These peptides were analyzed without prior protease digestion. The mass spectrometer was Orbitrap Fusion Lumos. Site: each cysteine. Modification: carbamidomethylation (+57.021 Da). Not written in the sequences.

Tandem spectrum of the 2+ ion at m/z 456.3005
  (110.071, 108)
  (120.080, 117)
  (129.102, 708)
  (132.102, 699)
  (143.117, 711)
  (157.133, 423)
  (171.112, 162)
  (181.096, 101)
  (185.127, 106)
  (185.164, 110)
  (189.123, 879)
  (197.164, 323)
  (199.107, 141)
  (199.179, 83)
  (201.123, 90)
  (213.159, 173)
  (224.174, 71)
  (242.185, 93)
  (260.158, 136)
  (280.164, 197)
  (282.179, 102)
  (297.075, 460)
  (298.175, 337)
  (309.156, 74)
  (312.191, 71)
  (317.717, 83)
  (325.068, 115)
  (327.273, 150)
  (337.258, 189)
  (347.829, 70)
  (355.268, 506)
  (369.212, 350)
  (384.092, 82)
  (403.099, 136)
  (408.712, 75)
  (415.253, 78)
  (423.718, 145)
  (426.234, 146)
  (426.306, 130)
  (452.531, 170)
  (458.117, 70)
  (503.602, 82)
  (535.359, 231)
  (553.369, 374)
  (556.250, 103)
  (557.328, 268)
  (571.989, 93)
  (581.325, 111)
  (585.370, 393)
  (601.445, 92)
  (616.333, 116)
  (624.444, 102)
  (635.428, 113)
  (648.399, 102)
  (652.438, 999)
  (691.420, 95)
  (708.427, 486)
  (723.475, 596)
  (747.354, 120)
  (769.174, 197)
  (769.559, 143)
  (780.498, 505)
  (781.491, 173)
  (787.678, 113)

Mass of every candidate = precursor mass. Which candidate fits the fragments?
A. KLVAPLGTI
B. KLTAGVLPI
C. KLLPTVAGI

Option C, KLLPTVAGI. Count of matched b and y ions: 3 for A, 3 for B and 10 for C.

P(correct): 0.99
Fragment matches: y1 132.102, y2-H2O 171.112, y2 189.123, b2-H2O 224.174, b2 242.185, y3 260.158, internal PTV-H2O 280.164, internal PTV 298.175, internal LPT 312.191, b6-H2O(2+) 317.717, a3 327.273, b3-H2O 337.258, b3 355.268, internal PTVA 369.212, internal PTVAG 426.234, b5-H2O 535.359, b5 553.369, y6 557.328, a6 624.444, b6 652.438, b7 723.475, b8 780.498